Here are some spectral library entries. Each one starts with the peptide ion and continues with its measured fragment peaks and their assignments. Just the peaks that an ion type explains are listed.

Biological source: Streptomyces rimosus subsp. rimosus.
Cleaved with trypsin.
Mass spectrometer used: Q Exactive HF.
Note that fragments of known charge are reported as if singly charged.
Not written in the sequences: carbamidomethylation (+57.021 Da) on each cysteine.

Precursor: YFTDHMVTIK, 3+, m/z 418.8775
136.076 = 100 imm(Y),
120.081 = 33 imm(F),
147.113 = 23 y1,
129.103 = 18 y1-H2O,
130.087 = 16 y1-NH3,
728.415 = 16 y6,
283.145 = 13 a2,
110.072 = 13 imm(H),
843.442 = 8 y7,
591.357 = 6 y5,
472.747 = 6 y8++,
361.245 = 5 y3,
260.198 = 5 y2,
354.140 = 5 int. TDH,
1091.557 = 4 y9,
221.129 = 4 int. FT-CO,
104.054 = 4 imm(M),
460.316 = 3 y4,
253.095 = 3 int. DH,
269.108 = 3 int. HM,
926.480 = 2 y8-H2O,
485.184 = 2 int. TDHM,
332.164 = 2 int. MVT,
249.124 = 2 int. FT,
1073.547 = 2 y9-H2O,
384.137 = 1 int. DHM,
483.205 = 1 int. DHMV,
231.115 = 1 int. MV
Est. probability: 0.99

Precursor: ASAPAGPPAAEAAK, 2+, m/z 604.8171
979.524 = 100 y11,
754.411 = 74 y8,
811.433 = 73 y9,
882.470 = 47 y10,
169.098 = 43 int. AP,
141.103 = 36 int. AP-CO,
657.359 = 27 y7,
226.119 = 20 int. PAG,
212.103 = 16 b3-H2O,
147.113 = 12 y1,
129.103 = 9 y1-H2O,
141.066 = 8 b2-H2O,
297.156 = 6 int. APAG,
240.135 = 6 int. APA,
289.188 = 6 y3,
1050.560 = 6 y12,
155.082 = 5 int. GP,
84.082 = 5 imm(K-NH3),
159.077 = 5 b2,
130.087 = 5 y1-NH3,
218.151 = 5 y2,
127.087 = 4 int. GP-CO,
418.230 = 4 y4,
489.265 = 4 y5,
560.305 = 4 y6,
466.230 = 4 int. PPAAE,
309.156 = 3 b4-H2O,
323.173 = 3 int. PAGP,
327.168 = 3 b4,
406.218 = 3 y9++,
131.082 = 3 a2,
337.187 = 3 int. PPAA
Est. probability: 0.99

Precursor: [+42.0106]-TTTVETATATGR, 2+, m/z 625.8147
806.401 = 100 y8,
328.151 = 64 b3-H2O,
677.359 = 40 y7,
905.469 = 29 y9,
427.219 = 29 b4-H2O,
576.312 = 21 y6,
505.274 = 20 y5,
788.389 = 19 y8-H2O,
227.103 = 13 b2-H2O,
346.161 = 12 b3,
404.226 = 11 y4,
175.120 = 11 y1,
284.127 = 8 int. ETA-H2O,
445.230 = 8 b4,
333.189 = 8 y3,
173.129 = 7 int. TV-CO,
1006.515 = 7 y10,
232.141 = 6 y2,
201.124 = 6 int. TV,
185.092 = 5 int. TT-H2O,
887.458 = 4 y9-H2O,
144.066 = 4 b1,
659.344 = 4 y7-H2O,
229.118 = 3 int. VE,
203.103 = 3 int. TT,
158.093 = 3 y1-NH3,
302.135 = 3 int. ETA,
112.087 = 3 imm(R-NH3),
574.273 = 3 b5,
316.162 = 2 y3-NH3,
102.055 = 2 imm(E)
Est. probability: 0.99

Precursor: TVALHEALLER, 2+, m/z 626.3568
867.470 = 100 y7,
1051.593 = 47 y9,
730.411 = 40 y6,
173.129 = 38 a2,
110.072 = 36 imm(H),
201.124 = 31 b2,
272.161 = 31 b3,
601.369 = 23 y5,
244.166 = 22 a3,
175.120 = 22 y1,
980.556 = 11 y8,
251.151 = 6 int. LH,
171.113 = 5 int. VA,
530.331 = 5 y4,
267.109 = 5 int. HE,
1150.654 = 4 y10,
143.118 = 4 int. VA-CO,
102.056 = 4 imm(E),
223.156 = 3 int. LH-CO,
322.189 = 3 int. ALH,
284.196 = 3 int. VAL,
451.230 = 3 int. ALHE
Est. probability: 0.99

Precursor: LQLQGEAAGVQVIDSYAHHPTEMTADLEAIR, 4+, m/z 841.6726
1346.666 = 100 y12,
2170.030 = 67 y19,
242.151 = 55 b2,
2269.098 = 49 y20,
2553.248 = 49 y23,
2056.949 = 47 y18,
2397.157 = 41 y21,
1483.723 = 34 y13,
2380.134 = 31 y21-NH3,
1941.918 = 29 y17,
868.459 = 19 b9,
2881.385 = 16 y27,
2624.281 = 16 y24,
601.369 = 15 y5,
888.489 = 13 y8,
355.235 = 9 b3,
1348.155 = 8 y25++,
1148.563 = 7 y10,
1620.785 = 7 y14,
787.432 = 7 y7,
1312.656 = 7 y24++,
851.433 = 6 b9-NH3,
2992.408 = 6 y28-NH3,
1854.885 = 6 y16,
258.109 = 6 int. GEA,
716.397 = 5 y6,
967.521 = 5 b10,
359.242 = 5 y3,
850.448 = 5 b9-H2O,
2536.206 = 5 y23-NH3,
299.172 = 5 int. LQG
Est. probability: 0.99